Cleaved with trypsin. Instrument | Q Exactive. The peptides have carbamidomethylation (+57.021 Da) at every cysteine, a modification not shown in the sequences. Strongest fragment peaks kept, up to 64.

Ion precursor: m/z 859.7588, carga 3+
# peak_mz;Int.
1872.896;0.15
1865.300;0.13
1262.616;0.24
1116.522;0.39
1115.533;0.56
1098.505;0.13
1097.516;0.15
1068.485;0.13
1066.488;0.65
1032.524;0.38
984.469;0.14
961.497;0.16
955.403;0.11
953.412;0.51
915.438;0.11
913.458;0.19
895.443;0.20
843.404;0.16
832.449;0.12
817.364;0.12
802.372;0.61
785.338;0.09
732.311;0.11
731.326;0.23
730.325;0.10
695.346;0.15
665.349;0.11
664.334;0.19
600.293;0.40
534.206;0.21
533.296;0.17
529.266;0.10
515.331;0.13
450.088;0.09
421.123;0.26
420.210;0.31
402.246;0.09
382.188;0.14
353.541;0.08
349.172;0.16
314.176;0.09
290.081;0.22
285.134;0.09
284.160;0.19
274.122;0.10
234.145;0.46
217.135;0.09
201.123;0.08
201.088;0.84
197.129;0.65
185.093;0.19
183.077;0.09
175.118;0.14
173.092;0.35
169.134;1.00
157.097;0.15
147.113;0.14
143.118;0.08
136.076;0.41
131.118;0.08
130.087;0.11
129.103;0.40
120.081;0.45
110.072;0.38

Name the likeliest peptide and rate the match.
  EAIPFHFAMAISPVICEMLADSK - 0.99

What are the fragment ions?
  169.134 int. PV-CO
  201.088 b2
  1066.488 y9
  197.129 int. PV
  1115.533 b10
  953.412 y8
  234.145 y2
  120.081 Imm-F
  129.103 y1-H2O
  600.293 int. PFHFA
  110.072 Imm-H
  173.092 a2
  420.210 y4
  421.123 int. CEM
  1262.616 y11
  290.081 int. CE
  534.206 int. ICEM
  895.443 b8-H2O
  664.334 y6
  913.458 b8
  284.160 int. SPV
  185.093 int. SP
  533.296 y5
  349.172 y3
  1097.516 b10-H2O
  157.097 int. SP-CO
  695.346 b6
  147.113 y1
  382.188 int. PFH
  130.087 y1-NH3
  730.325 int. PVICEM
  274.122 int. IC
  314.176 b3
  183.077 b2-H2O
  285.134 int. FH
  201.123 int. IS

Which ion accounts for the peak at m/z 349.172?
m/z 349.172, ion y3, the last 3 residues (DSK), charge 1+.

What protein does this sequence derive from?
DUF1957 domain-containing protein (FUT82_06130, A0A0B7GR54, Treponema phagedenis), residues 55 to 77.

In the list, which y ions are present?
y1, y2, y3, y4, y5, y6, y8, y9 and y11.

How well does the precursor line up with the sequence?
The theoretical value, m/z 859.7565, yields a relative error of +2.7 ppm.